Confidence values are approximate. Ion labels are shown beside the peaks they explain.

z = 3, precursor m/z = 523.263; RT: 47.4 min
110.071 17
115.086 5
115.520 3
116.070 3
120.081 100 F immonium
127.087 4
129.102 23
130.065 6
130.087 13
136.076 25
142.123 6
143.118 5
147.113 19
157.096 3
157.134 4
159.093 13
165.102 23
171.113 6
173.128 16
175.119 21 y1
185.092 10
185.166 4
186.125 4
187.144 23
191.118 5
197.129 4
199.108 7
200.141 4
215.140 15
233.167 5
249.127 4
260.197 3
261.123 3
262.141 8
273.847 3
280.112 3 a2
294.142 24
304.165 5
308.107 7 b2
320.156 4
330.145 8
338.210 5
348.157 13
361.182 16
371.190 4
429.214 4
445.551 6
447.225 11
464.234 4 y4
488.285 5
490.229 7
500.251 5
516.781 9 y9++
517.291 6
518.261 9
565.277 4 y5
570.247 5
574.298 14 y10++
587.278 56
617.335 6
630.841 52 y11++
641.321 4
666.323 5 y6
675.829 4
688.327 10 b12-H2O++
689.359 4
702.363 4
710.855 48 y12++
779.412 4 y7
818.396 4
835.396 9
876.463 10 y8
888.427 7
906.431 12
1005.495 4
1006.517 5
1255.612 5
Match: FC[+57.0215]LDRPLTTAMSR [99%]
Molecular formula: C66H110N20O20S2 | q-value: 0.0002

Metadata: Species in the dataset: Homo sapiens and Mus musculus. Experimental condition: strain: C57BL/6; material: cerebellum; genotype: wild type; extract: whole tissue lysate (8 M urea); method: Orbitrap Exploris 480. Protease: trypsin. Fragmented by HCD.